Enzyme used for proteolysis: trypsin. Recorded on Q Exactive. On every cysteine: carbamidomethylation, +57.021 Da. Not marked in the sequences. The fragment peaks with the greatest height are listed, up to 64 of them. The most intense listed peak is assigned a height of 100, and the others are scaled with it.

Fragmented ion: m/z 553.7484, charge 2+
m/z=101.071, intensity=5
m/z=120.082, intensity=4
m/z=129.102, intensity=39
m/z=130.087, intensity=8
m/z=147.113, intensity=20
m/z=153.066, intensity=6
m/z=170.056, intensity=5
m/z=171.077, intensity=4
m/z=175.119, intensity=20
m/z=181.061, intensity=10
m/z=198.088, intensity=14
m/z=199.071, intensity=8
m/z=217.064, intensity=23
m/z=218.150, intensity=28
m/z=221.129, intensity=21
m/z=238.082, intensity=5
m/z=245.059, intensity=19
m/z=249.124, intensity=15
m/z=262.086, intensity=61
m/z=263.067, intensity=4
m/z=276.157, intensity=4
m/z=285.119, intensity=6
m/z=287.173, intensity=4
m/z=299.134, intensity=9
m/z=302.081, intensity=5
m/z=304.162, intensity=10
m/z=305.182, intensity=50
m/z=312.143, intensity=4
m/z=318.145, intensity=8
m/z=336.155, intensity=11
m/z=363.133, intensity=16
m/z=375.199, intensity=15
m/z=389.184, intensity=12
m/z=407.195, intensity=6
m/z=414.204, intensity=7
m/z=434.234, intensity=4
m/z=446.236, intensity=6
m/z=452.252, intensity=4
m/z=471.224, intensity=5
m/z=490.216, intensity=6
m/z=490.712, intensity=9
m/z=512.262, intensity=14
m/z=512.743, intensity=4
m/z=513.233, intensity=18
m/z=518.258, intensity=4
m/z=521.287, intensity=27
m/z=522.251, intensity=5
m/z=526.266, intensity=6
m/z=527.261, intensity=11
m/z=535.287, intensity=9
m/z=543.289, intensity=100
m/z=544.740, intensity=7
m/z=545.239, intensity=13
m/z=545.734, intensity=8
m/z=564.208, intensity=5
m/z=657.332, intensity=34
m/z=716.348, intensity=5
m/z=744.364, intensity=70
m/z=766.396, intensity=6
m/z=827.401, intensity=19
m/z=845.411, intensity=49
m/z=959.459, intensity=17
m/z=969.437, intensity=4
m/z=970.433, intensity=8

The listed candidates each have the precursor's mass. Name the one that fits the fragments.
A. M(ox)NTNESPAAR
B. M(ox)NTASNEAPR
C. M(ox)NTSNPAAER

The peptide is M(ox)NTSNPAAER (C). b and y ions matched to peaks: 6 for A, 6 for B and 12 for C.

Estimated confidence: 99%
Marked peaks:
- 543.289: y5
- 744.364: y7
- 262.086: b2
- 845.411: y8
- 657.332: y6
- 175.119: y1
- 827.401: y8-H2O
- 245.059: b2-NH3
- 959.459: y9
- 363.133: b3
- 375.199: y3
- 198.088: b2-CH4SO
- 545.239: prec-NH3^2+
- 304.162: y2
- 299.134: b3-CH4SO
- 544.740: prec-H2O^2+
- 414.204: y8-H2O^2+
- 446.236: y4
- 526.266: y5-NH3
- 471.224: y9-H2O^2+
- 564.208: b5